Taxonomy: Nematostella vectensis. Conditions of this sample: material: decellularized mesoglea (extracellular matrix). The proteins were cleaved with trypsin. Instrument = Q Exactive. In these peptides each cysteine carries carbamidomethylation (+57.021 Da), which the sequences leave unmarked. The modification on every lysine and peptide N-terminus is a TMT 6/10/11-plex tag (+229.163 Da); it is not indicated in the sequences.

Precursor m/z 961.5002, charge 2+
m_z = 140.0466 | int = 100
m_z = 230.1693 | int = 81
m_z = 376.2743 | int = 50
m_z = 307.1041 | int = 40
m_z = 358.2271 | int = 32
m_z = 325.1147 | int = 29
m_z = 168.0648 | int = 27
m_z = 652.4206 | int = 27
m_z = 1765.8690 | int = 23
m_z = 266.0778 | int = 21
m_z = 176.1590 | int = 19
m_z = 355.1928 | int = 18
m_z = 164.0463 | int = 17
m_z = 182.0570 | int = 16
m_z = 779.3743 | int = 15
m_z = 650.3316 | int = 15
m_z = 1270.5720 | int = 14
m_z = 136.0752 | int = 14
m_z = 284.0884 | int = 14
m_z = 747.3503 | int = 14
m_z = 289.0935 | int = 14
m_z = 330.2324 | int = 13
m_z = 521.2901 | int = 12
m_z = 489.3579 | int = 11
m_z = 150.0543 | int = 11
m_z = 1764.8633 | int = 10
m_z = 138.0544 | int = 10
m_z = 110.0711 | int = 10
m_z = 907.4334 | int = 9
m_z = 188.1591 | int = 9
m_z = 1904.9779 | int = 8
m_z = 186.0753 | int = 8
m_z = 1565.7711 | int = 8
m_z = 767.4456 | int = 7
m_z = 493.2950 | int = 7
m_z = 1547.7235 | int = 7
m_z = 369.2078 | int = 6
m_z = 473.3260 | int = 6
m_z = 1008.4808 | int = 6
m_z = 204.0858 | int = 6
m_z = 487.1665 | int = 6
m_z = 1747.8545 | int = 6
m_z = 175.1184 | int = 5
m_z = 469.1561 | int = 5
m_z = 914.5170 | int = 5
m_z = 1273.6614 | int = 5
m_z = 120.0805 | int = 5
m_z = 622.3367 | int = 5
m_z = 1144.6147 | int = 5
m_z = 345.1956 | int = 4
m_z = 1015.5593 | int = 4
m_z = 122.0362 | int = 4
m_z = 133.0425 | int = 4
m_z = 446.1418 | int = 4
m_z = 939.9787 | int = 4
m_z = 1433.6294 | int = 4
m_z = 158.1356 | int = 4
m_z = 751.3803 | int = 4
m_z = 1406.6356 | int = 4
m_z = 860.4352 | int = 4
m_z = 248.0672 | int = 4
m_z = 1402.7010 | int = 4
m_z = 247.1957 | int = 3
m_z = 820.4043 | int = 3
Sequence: QYEEQTFDYIK
Estimated probability: 0.99
Could also be: -
Modified residues: only the fixed ones
Chemical formula: C83[13C]8H134N16[15N]2O27
Calculated mass: 1920.9875 Da
From protein: Dedicator of cytokinesis 1 (NEMVEDRAFT_v1g159083, A7RIE1)
Species: Nematostella vectensis
Neutral mass: 1920.986 Da
Order not shown by the fragments: none
What each peak is: y1 = 376.2743; y2 = 489.3579; y3 = 652.4206; y4 = 767.4456; y5 = 914.5170; y6 = 1015.5593; b1 = 358.2271; b2 = 521.2901; b3 = 650.3316; b4 = 779.3743; b5 = 907.4334; b6 = 1008.4808; b8 = 1270.5720; b9 = 1433.6294; a1 = 330.2324; a2 = 493.2950; a3 = 622.3367; a4 = 751.3803; Imm-F = 120.0805; Imm-Y = 136.0752; tag ion = 230.1693